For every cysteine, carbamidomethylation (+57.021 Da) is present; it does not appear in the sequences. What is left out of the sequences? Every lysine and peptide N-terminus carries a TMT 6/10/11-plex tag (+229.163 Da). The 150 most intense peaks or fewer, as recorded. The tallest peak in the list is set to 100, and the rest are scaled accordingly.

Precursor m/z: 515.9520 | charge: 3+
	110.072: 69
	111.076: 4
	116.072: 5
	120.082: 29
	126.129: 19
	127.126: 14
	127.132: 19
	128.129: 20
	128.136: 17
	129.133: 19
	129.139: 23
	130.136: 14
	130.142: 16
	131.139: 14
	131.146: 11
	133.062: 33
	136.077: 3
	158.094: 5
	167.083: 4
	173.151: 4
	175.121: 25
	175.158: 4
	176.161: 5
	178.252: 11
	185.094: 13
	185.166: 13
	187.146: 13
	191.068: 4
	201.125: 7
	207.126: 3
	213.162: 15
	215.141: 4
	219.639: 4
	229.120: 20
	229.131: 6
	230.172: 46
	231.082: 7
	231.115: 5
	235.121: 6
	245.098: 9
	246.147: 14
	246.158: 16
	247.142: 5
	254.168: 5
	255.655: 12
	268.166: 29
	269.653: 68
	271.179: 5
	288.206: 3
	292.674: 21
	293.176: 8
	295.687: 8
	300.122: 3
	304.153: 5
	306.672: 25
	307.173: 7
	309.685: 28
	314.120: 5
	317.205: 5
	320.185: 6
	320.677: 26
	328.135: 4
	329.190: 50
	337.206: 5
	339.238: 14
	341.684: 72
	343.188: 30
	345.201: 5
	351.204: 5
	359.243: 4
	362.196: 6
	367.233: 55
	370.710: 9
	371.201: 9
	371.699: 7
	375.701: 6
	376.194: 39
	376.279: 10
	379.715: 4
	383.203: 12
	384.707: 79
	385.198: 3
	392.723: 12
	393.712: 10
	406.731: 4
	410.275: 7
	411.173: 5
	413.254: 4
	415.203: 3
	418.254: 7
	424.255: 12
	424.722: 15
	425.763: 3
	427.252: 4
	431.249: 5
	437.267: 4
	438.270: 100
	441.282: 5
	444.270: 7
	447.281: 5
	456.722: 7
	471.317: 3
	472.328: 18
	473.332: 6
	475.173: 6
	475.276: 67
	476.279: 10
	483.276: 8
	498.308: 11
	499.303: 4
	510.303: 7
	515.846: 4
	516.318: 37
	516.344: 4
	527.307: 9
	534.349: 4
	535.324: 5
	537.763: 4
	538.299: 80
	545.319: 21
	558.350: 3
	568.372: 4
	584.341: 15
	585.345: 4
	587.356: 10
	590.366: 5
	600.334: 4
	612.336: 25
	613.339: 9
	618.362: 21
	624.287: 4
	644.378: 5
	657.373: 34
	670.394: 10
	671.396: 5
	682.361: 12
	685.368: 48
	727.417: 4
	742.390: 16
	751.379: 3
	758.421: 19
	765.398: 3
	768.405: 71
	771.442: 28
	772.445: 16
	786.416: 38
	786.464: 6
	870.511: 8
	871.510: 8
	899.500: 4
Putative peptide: STGHVTM(ox)DLIAR (almost certain, 99%)
Modified residues: oxidation on M7
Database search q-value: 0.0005
From protein: Tripartite ATP-independent periplasmic transporter DctQ component (Dhaf_1794, B8FQF0)
Residues: 79-90
Assigned peaks: 175.121 [y1]; 246.158 [y2]; 359.243 [y3]; 472.328 [y4]; 587.356 [y5]; 317.205 [b1]; 418.254 [b2]; 475.276 [b3]; 612.336 [b4]; 306.672 [b4++]; 406.731 [b6++]; 537.763 [b8++]; 158.094 [y1-NH3]; 229.131 [y2-NH3]; 670.394 [y6-CH4SO]; 771.442 [y7-CH4SO]; 870.511 [y8-CH4SO]; 447.281 [a3]; 584.341 [a4]; 110.072 [immonium H]; 230.172 [cleaved tag]; 126.129 [tag reporter]; 127.126 [tag reporter]; 127.132 [tag reporter]; 128.129 [tag reporter]; 128.136 [tag reporter]; 129.133 [tag reporter]; 129.139 [tag reporter]; 130.136 [tag reporter]; 130.142 [tag reporter]; 131.139 [tag reporter]; 131.146 [tag reporter]; 111.076 [immonium H M+1]; 307.173 [b4++ M+1]; 473.332 [y4 M+1]; 476.279 [b3 M+1]; 585.345 [a4 M+1]; 613.339 [b4 M+1]; 671.396 [y6-CH4SO M+1]; 772.445 [y7-CH4SO M+1]; 871.510 [y8-CH4SO M+1]

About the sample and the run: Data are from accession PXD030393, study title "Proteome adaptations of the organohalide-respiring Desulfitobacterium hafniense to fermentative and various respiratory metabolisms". Material from Desulfitobacterium hafniense DCB-2 was analysed. Experimental condition: strain: DCB-2; material: cells; extract: OFF-Gel peptide fraction; fraction: 09. Digestion: trypsin. Instrument and fragmentation method: Orbitrap Fusion Lumos, HCD.